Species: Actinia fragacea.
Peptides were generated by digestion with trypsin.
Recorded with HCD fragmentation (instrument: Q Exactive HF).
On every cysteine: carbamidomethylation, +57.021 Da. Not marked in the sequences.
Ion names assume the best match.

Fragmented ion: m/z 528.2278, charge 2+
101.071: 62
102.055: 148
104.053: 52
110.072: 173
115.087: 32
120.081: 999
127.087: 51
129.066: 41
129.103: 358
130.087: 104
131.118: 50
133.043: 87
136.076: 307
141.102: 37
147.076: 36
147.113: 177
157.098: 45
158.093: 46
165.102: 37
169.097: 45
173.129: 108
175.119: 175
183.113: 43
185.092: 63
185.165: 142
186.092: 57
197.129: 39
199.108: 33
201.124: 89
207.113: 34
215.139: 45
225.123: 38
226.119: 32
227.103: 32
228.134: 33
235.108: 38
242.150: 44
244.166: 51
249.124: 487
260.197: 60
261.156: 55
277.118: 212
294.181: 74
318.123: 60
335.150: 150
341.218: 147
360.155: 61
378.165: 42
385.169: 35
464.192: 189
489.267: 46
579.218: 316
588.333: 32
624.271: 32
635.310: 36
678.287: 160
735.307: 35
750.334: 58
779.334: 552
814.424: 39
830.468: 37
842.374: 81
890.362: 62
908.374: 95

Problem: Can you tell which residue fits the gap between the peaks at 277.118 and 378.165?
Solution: Gap 101.047: threonine (T), residue mass 101.048.

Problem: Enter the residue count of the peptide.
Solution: 8 amino acid residues.

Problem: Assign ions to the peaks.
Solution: y1 175.119; y2 335.150; y4 579.218; y5 678.287; y6 779.334; y7 908.374; b2 277.118; b3 378.165; y1-NH3 158.093; y2-NH3 318.123; y7-H2O 890.362; b3-H2O 360.155; a2 249.124; int TV-CO 173.129; int TV-H2O 183.113; int TV 201.124; immonium E 102.055; immonium F 120.081; immonium C(cam) 133.043

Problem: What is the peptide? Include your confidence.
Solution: FETVEDCR
Confidence: firm, 98%

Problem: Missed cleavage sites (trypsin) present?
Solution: None present.

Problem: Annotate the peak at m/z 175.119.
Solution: At m/z 175.119 the ion is y1, which denotes the last residue (R), charge 1+.

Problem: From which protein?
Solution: Actinia tenebrosa protease inhibitors (A0A6P8HC43, Actinia tenebrosa), residues 201 to 208.